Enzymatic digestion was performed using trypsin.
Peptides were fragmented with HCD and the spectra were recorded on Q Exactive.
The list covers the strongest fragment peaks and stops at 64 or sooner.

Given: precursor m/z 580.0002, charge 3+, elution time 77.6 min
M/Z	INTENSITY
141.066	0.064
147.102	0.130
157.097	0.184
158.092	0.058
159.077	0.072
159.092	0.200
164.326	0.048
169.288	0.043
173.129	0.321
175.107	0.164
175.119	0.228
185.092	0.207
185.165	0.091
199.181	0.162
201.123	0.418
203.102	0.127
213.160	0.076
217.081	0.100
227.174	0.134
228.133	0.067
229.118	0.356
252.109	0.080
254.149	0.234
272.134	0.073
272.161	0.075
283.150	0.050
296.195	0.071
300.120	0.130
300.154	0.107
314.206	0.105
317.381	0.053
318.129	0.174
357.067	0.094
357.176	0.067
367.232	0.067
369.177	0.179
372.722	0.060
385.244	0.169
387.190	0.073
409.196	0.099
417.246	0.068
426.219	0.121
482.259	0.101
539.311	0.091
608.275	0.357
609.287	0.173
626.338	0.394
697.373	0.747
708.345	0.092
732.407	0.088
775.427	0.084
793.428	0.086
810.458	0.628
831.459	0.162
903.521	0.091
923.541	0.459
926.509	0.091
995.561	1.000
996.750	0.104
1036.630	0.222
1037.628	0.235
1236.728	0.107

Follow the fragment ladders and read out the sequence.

The precursor sits at m/z 580.0002 with charge 3+, so the neutral mass is 1736.979 Da.

We read the y series from the C-terminus, starting from water plus a proton (19.018):
y1 175.119: +156.101 = R
y3 426.219: +251.100 = tentatively H + N, order unknown
y4 539.311: +113.092 = L/I
y5 626.338: +87.027 = S
y6 697.373: +71.035 = A
y7 810.458: +113.085 = L/I
y8 923.541: +113.083 = L/I
y9 1036.630: +113.089 = L/I
y11 1236.728: +200.098 = tentatively A + E, or L/I + S, or T + V, order unknown
MH+ exceeds the last y ion by 501.26, corresponding to an open gap

We read the b series from the N-terminus, starting from a proton (1.007):
b2 203.102: +202.095 = tentatively A + M, or T + T, order unknown
b3 318.129: +115.027 = D

Across the two ladders, b 318.129 to the complement of y 1236.728: 184.14 = tentatively A + L/I, order unknown

The steps fix [202.095 Da]D[184.14 Da][200.098 Da]LLLASL[251.100 Da]R, where a mass stands for residues that they leave open. Each L may be isoleucine.

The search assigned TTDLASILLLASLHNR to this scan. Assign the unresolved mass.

Gap 202.095 -> TT (202.095)
Gap 184.14 -> LA (184.121)
Gap 200.098 -> SI (200.116)
Gap 251.100 -> HN (251.102)
The peptide's calculated mass is 1736.978 Da.

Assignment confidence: very strong
Ion assignments:
| m/z | ion |
|---|---|
| 175.119 | y(1) |
| 426.219 | y(3) |
| 539.311 | y(4) |
| 626.338 | y(5) |
| 697.373 | y(6) |
| 810.458 | y(7) |
| 923.541 | y(8) |
| 1036.630 | y(9) |
| 1236.728 | y(11) |
| 203.102 | b(2) |
| 318.129 | b(3) |
| 158.092 | y(1)-NH3 |
| 272.134 | y(2)-NH3 |
| 409.196 | y(3)-NH3 |
| 793.428 | y(7)-NH3 |
| 185.092 | b(2)-H2O |
| 300.120 | b(3)-H2O |
| 175.107 | a(2) |
| 254.149 | LAS-H2O internal |
| 272.161 | LAS internal |
| 296.195 | SIL-H2O internal |
| 300.154 | DLA internal |
| 314.206 | SIL internal |
| 385.244 | LASI internal |
| 387.190 | DLAS internal |
| 1037.628 | y(9) isotope |